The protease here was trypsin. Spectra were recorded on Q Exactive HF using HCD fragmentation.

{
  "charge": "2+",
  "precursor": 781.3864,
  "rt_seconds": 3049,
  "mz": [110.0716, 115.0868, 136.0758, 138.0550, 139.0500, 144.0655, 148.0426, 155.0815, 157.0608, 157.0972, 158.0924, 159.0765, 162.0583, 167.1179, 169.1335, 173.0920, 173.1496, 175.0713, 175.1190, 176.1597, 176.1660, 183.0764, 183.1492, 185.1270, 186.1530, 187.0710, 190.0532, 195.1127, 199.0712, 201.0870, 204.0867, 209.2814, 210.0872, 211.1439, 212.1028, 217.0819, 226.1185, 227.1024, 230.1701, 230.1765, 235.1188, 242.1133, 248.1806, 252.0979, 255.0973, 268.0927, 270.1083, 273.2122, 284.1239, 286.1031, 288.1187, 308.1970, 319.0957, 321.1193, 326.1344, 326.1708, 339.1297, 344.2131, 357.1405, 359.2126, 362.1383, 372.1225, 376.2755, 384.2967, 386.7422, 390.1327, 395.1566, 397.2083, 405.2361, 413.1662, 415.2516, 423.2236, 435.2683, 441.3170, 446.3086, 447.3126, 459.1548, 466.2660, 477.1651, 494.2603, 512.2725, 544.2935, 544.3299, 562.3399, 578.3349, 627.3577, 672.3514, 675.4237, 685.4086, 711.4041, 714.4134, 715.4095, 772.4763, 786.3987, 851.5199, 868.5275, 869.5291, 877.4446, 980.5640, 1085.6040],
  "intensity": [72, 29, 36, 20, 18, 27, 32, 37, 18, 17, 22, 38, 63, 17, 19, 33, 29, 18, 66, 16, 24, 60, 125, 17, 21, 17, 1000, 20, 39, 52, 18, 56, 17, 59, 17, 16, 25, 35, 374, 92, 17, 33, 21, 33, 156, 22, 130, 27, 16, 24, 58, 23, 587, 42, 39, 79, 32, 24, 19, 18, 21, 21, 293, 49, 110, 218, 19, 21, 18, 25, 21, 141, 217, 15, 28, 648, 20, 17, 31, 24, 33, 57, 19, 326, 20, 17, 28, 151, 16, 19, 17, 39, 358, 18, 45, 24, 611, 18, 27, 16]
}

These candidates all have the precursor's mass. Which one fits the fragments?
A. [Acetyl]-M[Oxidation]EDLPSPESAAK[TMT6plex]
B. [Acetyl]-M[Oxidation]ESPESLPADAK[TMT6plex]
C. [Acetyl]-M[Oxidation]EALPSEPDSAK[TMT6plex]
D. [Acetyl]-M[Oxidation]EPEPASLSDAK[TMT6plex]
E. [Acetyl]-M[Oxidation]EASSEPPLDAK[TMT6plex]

Best fit: E
Matched b and y fragment ions: 4 for A, 5 for B, 5 for C, 5 for D and 12 for E.

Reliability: 99%
Matched peaks: internal SS-18 at 157.06 | internal AS at 159.08 | a1 at 162.06 | internal PP-28 at 167.12 | internal EA-28 at 173.09 | internal SS at 175.07 | internal EA-18 at 183.08 | internal PL-28 at 183.15 | internal DA at 187.07 | b1 at 190.05 | internal PP at 195.11 | internal SE-18 at 199.07 | internal EA at 201.09 | internal PL at 211.14 | internal SE at 217.08 | internal EP at 227.10 | whole tag at 230.17 | b2-64 at 255.10 | internal EAS-18 at 270.11 | internal EAS at 288.12 | internal PPL at 308.20 | b2 at 319.10 | b3-64 at 326.13 | internal PLD at 326.17 | a3 at 362.14 | b3-18 at 372.12 | y1 at 376.28 | b3 at 390.13 | internal PLDA at 397.21 | b4-64 at 413.17 | internal PPLD at 423.22 | y6(2+) at 435.27 | y2 at 447.31 | b4-18 at 459.15 | b4 at 477.17 | internal PPLDA at 494.26 | y3-18 at 544.33 | y3 at 562.34 | y4 at 675.42 | y5 at 772.48 | y6-18 at 851.52 | y6 at 869.53 | y7-18 at 980.56 | y8 at 1085.60